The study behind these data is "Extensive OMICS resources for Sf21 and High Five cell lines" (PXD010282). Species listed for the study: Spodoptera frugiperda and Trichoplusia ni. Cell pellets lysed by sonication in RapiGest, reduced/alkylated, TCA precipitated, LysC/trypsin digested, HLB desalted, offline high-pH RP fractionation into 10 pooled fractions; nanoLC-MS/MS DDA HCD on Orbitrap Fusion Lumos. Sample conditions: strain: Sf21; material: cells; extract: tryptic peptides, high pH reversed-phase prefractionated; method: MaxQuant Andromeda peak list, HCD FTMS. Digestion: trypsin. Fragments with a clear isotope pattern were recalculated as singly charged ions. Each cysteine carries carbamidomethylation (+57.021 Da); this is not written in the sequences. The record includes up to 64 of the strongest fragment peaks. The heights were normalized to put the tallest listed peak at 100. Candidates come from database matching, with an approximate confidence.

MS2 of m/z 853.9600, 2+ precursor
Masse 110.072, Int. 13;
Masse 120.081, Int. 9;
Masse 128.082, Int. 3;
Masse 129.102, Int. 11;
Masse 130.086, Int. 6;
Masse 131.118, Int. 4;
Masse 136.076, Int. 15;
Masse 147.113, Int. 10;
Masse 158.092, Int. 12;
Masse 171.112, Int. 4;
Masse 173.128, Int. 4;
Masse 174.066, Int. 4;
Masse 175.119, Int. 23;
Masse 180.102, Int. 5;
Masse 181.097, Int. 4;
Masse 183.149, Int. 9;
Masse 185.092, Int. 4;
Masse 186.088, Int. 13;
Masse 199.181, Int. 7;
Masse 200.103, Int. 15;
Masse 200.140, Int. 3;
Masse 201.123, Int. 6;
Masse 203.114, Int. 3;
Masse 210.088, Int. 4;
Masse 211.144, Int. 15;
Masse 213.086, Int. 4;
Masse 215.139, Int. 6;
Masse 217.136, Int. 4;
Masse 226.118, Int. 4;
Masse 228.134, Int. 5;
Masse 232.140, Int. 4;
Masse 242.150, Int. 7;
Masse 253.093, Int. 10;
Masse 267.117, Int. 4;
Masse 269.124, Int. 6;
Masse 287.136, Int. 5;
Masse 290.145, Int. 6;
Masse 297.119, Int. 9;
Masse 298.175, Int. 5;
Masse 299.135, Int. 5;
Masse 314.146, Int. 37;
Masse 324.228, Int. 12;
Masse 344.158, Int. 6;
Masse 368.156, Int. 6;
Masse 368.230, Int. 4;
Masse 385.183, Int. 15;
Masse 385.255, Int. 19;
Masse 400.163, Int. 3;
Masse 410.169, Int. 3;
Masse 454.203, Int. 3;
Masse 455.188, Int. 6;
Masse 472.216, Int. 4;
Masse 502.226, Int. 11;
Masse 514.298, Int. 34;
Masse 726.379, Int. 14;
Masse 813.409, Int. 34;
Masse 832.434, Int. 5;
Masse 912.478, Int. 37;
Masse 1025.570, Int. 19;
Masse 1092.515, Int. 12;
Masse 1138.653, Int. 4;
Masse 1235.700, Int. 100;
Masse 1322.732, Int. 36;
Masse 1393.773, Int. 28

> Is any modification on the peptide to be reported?
The answer is no.

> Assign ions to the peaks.
175.119 y1, 385.255 y3, 514.298 y4, 726.379 y6, 813.409 y7, 912.478 y8, 1025.570 y9, 1138.653 y10, 1235.700 y11, 1322.732 y12, 1393.773 y13, 186.088 b2, 314.146 b3, 385.183 b4, 472.216 b5, 368.230 y3-NH3, 297.119 b3-NH3, 368.156 b4-NH3, 454.203 b5-H2O, 455.188 b5-NH3, 158.092 a2, 183.149 internal PL-CO, 185.092 internal SP, 200.103 internal AQ, 211.144 internal PL, 213.086 internal PD, 269.124 internal QAS-H2O, 287.136 internal QAS, 298.175 internal SPL, 324.228 internal PLI

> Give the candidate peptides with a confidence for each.
NAQASPLIVSPDEPLR (0.99)

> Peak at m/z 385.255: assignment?
Peak at m/z 385.255, assigned y3: the last 3 residues (PLR), charge 1+.

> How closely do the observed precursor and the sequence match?
Theoretical m/z = 853.9572, thus error = +3.2 ppm.

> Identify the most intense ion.
The ion y11 accounts for m/z 1235.700: the last 11 residues (PLIVSPDEPLR), charge 1+.

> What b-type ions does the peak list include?
b2, b3, b4 and b5.